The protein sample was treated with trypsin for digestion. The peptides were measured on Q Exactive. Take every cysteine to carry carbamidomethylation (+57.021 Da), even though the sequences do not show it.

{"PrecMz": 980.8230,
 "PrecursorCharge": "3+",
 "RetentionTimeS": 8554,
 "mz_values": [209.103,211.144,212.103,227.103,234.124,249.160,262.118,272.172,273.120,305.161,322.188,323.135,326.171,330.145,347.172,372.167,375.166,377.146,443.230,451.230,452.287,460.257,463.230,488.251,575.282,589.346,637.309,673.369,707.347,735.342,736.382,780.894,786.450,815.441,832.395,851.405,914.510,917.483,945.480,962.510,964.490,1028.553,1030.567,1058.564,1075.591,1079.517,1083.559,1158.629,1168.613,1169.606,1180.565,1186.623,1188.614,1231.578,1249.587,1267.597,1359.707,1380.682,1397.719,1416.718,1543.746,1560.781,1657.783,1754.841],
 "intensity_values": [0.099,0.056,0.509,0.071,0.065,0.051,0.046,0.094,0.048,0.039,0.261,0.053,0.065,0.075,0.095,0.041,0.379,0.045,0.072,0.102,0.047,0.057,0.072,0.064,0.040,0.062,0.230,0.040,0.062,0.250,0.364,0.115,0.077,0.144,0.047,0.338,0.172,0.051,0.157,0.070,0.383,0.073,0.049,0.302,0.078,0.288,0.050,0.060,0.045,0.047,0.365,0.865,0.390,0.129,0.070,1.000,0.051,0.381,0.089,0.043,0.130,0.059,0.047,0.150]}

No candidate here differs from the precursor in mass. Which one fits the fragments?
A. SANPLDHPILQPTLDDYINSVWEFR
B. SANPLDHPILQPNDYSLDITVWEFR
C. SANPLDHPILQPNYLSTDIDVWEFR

It is C, SANPLDHPILQPNYLSTDIDVWEFR. Series b and y, matched ions: 12 for A, 14 for B and 22 for C.

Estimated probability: 99%
Fragment assignments:
322.188  y2+ +FR
451.230  y3+ +E
637.309  y4+ +W
736.382  y5+ +V
851.405  y6+ +D
964.490  y7+ +I
1079.517  y8+ +D
1180.565  y9+ +T
1267.597  y10+ +S
1380.682  y11+ +L
1543.746  y12+ +Y
1657.783  y13+ +N
1754.841  y14+ +P
273.120  b3+ +SAN
735.342  b7+
832.395  b8+ +P
945.480  b9+ +I
1058.564  b10+ +L
1186.623  b11+ +Q
1397.719  b13+ +PN
1560.781  b14+ +Y
780.894  b14++
305.161  y2-NH3+
1249.587  y10-H2O+
1168.613  b11-H2O+
1169.606  b11-NH3+
707.347  a7+
917.483  a9+
1030.567  a10+
1158.629  a11+
211.144  int. PL
212.103  int. NP
326.171  int. PLD
375.166  int. PNY
452.287  int. PILQ
463.230  int. PLDH
488.251  int. PNYL
575.282  int. PNYLS
673.369  int. PLDHPI
Likely co-fragmented peptide: AHYM(ox)VQPLAFHTPDCNCQGFIDLPEFPFGLEPR, 4+, precursor 980.71. Ions: b2+ 209.103, y2+ 272.172, b3+ 372.167, y7+ 815.441, y8+ 962.510, y10+ 1188.614, y12+ 1416.718